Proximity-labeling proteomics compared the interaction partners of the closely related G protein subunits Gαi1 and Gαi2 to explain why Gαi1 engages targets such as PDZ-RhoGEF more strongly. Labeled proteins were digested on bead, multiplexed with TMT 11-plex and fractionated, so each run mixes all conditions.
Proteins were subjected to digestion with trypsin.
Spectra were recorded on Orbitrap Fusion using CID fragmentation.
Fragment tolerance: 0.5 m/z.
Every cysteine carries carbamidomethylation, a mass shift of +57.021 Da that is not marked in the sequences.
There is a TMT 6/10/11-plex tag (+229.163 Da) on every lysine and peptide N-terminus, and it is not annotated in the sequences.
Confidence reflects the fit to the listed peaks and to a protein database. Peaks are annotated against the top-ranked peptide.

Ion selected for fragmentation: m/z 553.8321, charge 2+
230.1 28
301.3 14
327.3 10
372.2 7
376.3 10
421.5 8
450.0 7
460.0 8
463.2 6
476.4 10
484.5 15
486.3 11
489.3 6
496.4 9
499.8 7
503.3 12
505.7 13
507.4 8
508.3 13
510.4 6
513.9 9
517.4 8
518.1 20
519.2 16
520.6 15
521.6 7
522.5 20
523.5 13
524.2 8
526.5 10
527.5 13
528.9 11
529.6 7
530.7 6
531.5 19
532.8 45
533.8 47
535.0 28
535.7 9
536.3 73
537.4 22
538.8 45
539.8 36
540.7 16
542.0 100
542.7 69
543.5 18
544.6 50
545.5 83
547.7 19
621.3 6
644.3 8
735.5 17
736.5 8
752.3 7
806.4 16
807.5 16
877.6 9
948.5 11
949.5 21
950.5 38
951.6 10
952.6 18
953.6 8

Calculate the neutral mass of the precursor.
With 1.00728 as the proton mass, (m/z − 1.00728) × 2 = 1105.650 Da.

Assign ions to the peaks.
[(544.6, "prec-H2O^2"), (735.5, "y5"), (806.4, "y6"), (301.3, "b1"), (486.3, "b3"), (376.3, "y1"), (644.3, "b5"), (736.5, "y5 isotope"), (372.2, "b2"), (463.2, "y2"), (621.3, "y4")]

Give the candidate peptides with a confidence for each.
AANASSK
Reliability: 0.90

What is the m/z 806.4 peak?
m/z 806.4 represents y6, namely the last 6 residues (ANASSK), charge 1+.

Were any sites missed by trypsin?
Missed cleavages: none.

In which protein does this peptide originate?
Lethal(2) giant larvae protein homolog 1 (LLGL1, Q15334), residues 678 to 684.